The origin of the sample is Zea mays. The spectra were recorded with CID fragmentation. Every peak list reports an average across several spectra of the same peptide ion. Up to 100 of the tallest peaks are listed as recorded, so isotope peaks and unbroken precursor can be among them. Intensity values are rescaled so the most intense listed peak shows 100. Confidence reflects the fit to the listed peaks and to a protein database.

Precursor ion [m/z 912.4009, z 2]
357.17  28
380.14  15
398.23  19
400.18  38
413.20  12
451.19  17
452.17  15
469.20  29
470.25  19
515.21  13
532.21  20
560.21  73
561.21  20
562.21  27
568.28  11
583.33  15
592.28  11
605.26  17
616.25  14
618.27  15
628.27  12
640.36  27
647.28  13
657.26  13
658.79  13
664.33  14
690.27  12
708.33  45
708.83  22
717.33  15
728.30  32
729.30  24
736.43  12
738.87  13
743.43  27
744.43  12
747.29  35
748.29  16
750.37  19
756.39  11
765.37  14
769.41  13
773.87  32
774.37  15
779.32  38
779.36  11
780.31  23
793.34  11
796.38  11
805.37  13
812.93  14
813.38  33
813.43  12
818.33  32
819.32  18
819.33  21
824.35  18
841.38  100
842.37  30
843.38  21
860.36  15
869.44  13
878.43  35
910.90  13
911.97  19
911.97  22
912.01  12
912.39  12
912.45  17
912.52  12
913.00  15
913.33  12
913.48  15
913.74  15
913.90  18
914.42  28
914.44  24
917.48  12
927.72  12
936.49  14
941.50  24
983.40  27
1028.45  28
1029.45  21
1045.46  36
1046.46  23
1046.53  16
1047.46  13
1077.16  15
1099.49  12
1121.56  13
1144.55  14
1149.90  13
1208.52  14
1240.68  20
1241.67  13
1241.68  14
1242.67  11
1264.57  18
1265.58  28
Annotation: y4 515.21; y5 +T 616.25; y6 +Y 779.32; y8 +GF 983.40; y11 +PAI 1264.57; b4 400.18; b5 +C(+57.02) 560.21; b6 +P 657.26; b7 +A 728.30; b8 +I 841.38; b10 +GF 1045.46; b11 +Y 1208.52; b8-NH3 824.35; a5 532.21; a8 813.38; precursor++ 912.39; int(TYD) 380.14; int(GFYT) 469.20; b5 iso1 561.21; b7 iso1 729.30; y6 iso1 780.31; b8 iso1 842.37; b8 iso2 843.38; b10 iso1 1046.46; b10 iso2 1047.46
Likeliest peptide: NDVAC(+57.02)PAIGFYTYDAF [99%]
Modified residues: carbamidomethylation on C5
Molecular formula: C84H114N18O26S